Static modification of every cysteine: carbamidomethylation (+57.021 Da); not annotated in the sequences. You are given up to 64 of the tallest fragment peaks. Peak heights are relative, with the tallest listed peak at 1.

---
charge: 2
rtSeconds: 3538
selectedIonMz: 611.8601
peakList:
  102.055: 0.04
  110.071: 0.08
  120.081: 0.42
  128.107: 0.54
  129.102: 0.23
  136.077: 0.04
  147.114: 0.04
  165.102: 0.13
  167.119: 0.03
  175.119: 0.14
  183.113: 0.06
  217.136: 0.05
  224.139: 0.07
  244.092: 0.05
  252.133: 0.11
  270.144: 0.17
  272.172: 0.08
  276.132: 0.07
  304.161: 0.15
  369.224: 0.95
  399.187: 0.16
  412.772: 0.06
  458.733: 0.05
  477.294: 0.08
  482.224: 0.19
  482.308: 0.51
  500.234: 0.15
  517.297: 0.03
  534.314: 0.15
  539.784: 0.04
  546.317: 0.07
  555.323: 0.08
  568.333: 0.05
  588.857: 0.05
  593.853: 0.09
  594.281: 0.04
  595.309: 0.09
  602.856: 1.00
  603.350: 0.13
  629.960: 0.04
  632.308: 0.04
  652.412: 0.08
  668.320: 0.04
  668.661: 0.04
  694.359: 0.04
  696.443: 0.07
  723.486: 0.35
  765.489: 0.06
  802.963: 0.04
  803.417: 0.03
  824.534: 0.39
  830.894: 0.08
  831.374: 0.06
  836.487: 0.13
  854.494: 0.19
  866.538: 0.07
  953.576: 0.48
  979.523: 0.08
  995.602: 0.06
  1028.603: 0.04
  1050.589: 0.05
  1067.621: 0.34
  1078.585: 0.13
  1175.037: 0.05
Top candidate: [+42.0106]-INETLKLPPR (prob. 0.99)
Mods: acetylation on the N-terminus; Calculated monoisotopic mass: 1221.7081 Da; Explained intensity: 69%; Backbone bonds with an ion: 8 of 9; From protein: Alpha-parvin (PARVA, Q9NVD7); Residues: 164-173; Observed mass: 1221.706 Da; Order not shown by the fragments: L5-K6
Marked peaks: y1 at 175.119; y2 at 272.172; y3 at 369.224; y4 at 482.308; y6 at 723.486; y7 at 824.534; y7^2 at 412.772; y8 at 953.576; y8^2 at 477.294; y9 at 1067.621; y9^2 at 534.314; b2 at 270.144; b3 at 399.187; b4 at 500.234; b7 at 854.494; y9-17 at 1050.589; b2-18 at 252.133; b4-18 at 482.224; b5-18 at 595.309; b7-18 at 836.487; a1 at 128.107; precursor-18^2 at 602.856; precursor-17^2 at 603.350; int(NE) at 244.092; immonium E at 102.055

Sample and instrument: Species sampled: Homo sapiens. Protease used: trypsin. The fragmentation method was HCD.